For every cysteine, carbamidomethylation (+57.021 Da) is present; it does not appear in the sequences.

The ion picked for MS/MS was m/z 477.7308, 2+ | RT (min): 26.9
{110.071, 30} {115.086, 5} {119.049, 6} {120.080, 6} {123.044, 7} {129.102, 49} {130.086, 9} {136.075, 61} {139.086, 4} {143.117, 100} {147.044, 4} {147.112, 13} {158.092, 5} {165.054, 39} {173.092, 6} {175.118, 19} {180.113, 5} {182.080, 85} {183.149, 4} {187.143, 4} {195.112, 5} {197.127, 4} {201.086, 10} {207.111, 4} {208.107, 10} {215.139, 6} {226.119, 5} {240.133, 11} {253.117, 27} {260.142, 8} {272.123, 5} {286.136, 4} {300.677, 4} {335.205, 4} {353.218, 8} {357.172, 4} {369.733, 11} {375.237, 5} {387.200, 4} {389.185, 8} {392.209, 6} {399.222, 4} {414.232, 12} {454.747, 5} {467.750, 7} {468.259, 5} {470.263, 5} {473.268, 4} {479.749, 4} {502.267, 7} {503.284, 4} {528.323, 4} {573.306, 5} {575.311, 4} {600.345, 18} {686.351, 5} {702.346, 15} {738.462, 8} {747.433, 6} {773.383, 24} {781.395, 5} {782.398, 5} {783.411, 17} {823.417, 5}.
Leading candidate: MKEIAEAY (secure, 99%)
PTMs: none | Chemical formula: C42H67N9O14S | Bonds covered: 7 of 7 | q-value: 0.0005 | Specificity: one end was not made by the enzyme
Labelled peaks:
{110.071, 30}[unknown] {115.086, 5}[unknown] {119.049, 6}[unknown] {120.080, 6}[unknown] {123.044, 7}[unknown] {129.102, 49}[unknown] {130.086, 9}[unknown] {136.075, 61}[Y immonium] {139.086, 4}[unknown] {143.117, 100}[unknown] {147.044, 4}[unknown] {147.112, 13}[unknown] {158.092, 5}[unknown] {165.054, 39}[unknown] {173.092, 6}[unknown] {175.118, 19}[unknown] {180.113, 5}[unknown] {182.080, 85}[y1] {183.149, 4}[unknown] {187.143, 4}[unknown] {195.112, 5}[unknown] {197.127, 4}[unknown] {201.086, 10}[unknown] {207.111, 4}[unknown] {208.107, 10}[unknown] {215.139, 6}[unknown] {226.119, 5}[unknown] {240.133, 11}[unknown] {253.117, 27}[y2] {260.142, 8}[b2] {272.123, 5}[AEA internal] {286.136, 4}[unknown] {300.677, 4}[unknown] {335.205, 4}[unknown] {353.218, 8}[unknown] {357.172, 4}[unknown] {369.733, 11}[unknown] {375.237, 5}[unknown] {387.200, 4}[b7++] {389.185, 8}[b3] {392.209, 6}[unknown] {399.222, 4}[unknown] {414.232, 12}[unknown] {454.747, 5}[unknown] {467.750, 7}[unknown] {468.259, 5}[unknown] {470.263, 5}[unknown] {473.268, 4}[unknown] {479.749, 4}[unknown] {502.267, 7}[b4] {503.284, 4}[unknown] {528.323, 4}[unknown] {573.306, 5}[b5] {575.311, 4}[unknown] {600.345, 18}[unknown] {686.351, 5}[unknown] {702.346, 15}[b6] {738.462, 8}[unknown] {747.433, 6}[unknown] {773.383, 24}[b7] {781.395, 5}[unknown] {782.398, 5}[unknown] {783.411, 17}[unknown] {823.417, 5}[y7].

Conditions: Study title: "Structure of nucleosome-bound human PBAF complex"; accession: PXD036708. Derived from Homo sapiens. Sample details: strain: Expi293F; material: purified recombinant PBAF complex bound to acetylated nucleosome; treatment: DSS cross-linking with ADP-BeF3. The protein sample was treated with trypsin for digestion. Mass spectrometer Q Exactive, fragmentation HCD.